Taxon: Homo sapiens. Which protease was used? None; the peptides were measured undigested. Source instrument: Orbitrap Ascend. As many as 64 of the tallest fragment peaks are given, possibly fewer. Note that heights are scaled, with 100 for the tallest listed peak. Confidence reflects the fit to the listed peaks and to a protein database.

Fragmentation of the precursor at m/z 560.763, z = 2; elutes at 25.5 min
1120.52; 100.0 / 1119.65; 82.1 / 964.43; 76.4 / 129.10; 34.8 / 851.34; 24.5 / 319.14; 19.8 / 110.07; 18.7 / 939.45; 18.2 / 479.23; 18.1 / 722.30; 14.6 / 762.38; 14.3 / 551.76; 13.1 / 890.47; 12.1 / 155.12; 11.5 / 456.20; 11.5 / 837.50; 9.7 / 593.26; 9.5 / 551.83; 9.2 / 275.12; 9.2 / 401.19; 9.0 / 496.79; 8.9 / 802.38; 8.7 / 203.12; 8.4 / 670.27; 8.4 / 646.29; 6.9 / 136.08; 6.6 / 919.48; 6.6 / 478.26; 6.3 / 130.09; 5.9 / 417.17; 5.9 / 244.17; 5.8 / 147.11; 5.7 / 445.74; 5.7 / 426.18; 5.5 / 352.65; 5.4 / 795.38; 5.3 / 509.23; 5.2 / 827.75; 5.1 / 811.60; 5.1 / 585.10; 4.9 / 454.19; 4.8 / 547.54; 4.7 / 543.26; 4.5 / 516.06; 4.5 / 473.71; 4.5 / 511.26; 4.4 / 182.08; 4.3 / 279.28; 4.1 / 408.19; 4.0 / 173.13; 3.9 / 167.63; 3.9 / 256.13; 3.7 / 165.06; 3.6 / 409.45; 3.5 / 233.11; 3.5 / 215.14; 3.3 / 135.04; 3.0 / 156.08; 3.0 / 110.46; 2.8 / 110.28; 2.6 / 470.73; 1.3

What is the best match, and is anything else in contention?
GVLEEHHHY (almost certain)

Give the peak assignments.
- 110.07: imm. H
- 129.10: a2
- 136.08: imm. Y
- 182.08: y1
- 319.14: y2
- 352.65: y5-18(2+)
- 417.17: y6-18(2+)
- 426.18: y6(2+)
- 456.20: y3
- 473.71: y7-18(2+)
- 509.23: internal LEEH
- 551.76: parent-18(2+)
- 593.26: y4
- 722.30: y5
- 802.38: b7
- 851.34: y6
- 939.45: b8
- 964.43: y7
- 1120.52: parent